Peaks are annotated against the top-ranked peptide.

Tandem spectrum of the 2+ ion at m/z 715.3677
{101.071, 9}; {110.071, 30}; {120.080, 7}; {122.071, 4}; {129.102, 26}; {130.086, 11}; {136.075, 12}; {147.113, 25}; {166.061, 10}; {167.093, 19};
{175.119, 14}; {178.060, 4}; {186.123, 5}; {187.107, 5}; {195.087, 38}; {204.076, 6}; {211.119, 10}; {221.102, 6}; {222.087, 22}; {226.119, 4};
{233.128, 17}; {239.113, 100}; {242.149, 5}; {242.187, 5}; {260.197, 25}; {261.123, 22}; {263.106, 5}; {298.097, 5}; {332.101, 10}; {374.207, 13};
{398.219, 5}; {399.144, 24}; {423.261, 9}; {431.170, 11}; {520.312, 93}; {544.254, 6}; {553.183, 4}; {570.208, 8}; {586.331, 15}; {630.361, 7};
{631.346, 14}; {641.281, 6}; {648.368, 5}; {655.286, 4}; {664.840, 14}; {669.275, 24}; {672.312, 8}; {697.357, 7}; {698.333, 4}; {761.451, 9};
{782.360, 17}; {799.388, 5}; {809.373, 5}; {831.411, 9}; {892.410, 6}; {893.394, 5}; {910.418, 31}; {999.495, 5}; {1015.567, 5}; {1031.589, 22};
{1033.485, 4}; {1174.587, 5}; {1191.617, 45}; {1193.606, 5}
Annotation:
y1: 147.113
y2: 260.197
y3: 423.261
y4: 520.312
y5: 648.368
y6: 761.451
y9: 1031.589
y10: 1191.617
y11 2+: 664.840
b2: 239.113
b3: 399.144
b5: 570.208
b6: 669.275
b7: 782.360
b8: 910.418
y1-H2O: 129.102
y1-NH3: 130.086
y2-H2O: 242.187
y5-NH3: 631.346
y10-NH3: 1174.587
b2-H2O: 221.102
b5-NH3: 553.183
b8-H2O: 892.410
b8-NH3: 893.394
a2: 211.119
a6: 641.281
internal QP: 226.119
internal PY-CO: 233.128
internal LQ: 242.149
internal PY: 261.123
internal HC[Carbamidomethyl]: 298.097
internal C[Carbamidomethyl]GN: 332.101
internal PYL: 374.207
internal C[Carbamidomethyl]GNV: 431.170
Q immonium: 101.071
H immonium: 110.071
Y immonium: 136.075
Leading candidate: THC[Carbamidomethyl]GNVLQPYLK
Estimated confidence: almost certain, 99%
Runners-up: none in contention
Mods: carbamidomethylation on C3
Formula: C63H100N18O18S
Explained intensity: 75%
Backbone bonds with an ion: 10 of 11
Protein: Phytanoyl-CoA hydroxylase-interacting protein (Phyhip, Q8K0S0)
Species: Mus musculus
Observed mass: 1428.721 Da
Residues the ladder does not order: G4-N5

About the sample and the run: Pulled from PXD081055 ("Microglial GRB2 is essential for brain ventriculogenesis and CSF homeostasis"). The sample material stems from Mus musculus. The study asks how loss of the adaptor protein GRB2 in microglia affects brain development and cerebrospinal fluid homeostasis. Whole brains from control (Grb2 fl/fl) mice and hydrocephalic mice with microglia-specific Grb2 deletion (Cx3cr1-Cre Grb2 fl/fl) were compared by label-free proteomics. Protease for the digest: trypsin. Fragmentation by HCD; spectra measured on Q Exactive Plus.